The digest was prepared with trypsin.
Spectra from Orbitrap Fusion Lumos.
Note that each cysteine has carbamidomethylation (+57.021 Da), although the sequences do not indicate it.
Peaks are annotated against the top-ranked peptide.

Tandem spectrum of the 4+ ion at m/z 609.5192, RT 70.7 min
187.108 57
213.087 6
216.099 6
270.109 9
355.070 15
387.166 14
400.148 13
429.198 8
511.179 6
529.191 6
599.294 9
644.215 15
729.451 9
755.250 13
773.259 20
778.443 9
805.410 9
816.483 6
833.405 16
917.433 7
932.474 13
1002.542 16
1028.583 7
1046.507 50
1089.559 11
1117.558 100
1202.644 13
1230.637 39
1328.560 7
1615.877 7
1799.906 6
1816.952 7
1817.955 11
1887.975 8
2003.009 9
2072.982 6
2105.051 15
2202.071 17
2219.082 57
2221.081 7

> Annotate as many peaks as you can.
ion	m/z
y3	400.148
y4	529.191
y5	644.215
y6	773.259
b5	599.294
b7	833.405
b8	932.474
b10	1117.558
b11	1230.637
y4-H2O	511.179
y6-H2O	755.250
a7	805.410
a10	1089.559
a11	1202.644
int. PD	213.087
int. PDG	270.109

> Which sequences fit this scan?
1. SLFHNPHVNALPDGYEDEHDE: confident, 99%